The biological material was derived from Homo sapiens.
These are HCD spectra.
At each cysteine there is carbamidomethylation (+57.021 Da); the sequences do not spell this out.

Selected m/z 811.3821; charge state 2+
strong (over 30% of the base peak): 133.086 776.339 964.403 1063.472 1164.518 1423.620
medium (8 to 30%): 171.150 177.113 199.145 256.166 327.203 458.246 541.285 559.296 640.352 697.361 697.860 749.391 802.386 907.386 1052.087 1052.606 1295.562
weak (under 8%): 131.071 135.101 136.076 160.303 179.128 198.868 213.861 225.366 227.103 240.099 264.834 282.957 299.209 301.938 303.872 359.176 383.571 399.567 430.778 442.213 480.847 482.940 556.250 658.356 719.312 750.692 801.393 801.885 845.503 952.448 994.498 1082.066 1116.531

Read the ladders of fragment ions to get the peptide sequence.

With m/z 811.3821 and charge 2+, the precursor has a neutral mass of 1620.750 Da.

Beginning at water plus a proton (19.018), read the y ions from the C-terminus:
y? 556.250: +537.232 = a gap, not read here
y? 719.312: +163.062 = Y
y? 776.339: +57.027 = G
y? 907.386: +131.047 = M
y? 964.403: +57.017 = G
y? 1063.472: +99.069 = V
y? 1164.518: +101.046 = T
y? 1295.562: +131.044 = M
y? 1423.620: +128.058 = a gap consistent with Q, or A + G
The last y ion falls 198.14 short of MH+, which corresponds to perhaps V + V

b-ion ladder, read starting at the N-terminus, from a single proton (1.007):
b2 199.145: +198.138 = perhaps V + V
b3 256.166: +57.021 = G
b4 327.203: +71.037 = A
b5 458.246: +131.043 = M
b6 559.296: +101.050 = T
b7 658.356: +99.060 = V

Result: [gap 198.138]GAMTVGMGY[gap 537.232], incomplete where a mass is shown.

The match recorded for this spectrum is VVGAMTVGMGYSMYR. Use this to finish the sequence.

The gap of 198.138 is VV, calculated 198.137.
The gap of 537.232 is SMYR, calculated 537.237.
Total: 1620.746 Da calculated, 1620.750 Da from the precursor.

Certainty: 99%
Peak labels: 136.08 [imm. Y], 171.15 [a2], 199.15 [b2], 256.17 [b3], 299.21 [a4], 327.20 [b4], 359.18 [int VGAM], 458.25 [b5], 541.29 [b6-H2O], 556.25 [y4], 559.30 [b6], 640.35 [b7-H2O], 658.36 [b7], 697.36 [b8-H2O], 719.31 [y5], 776.34 [y6], 802.39 [parent-H2O^2], 907.39 [y7], 964.40 [y8], 1063.47 [y9], 1164.52 [y10], 1295.56 [y11], 1423.62 [y13]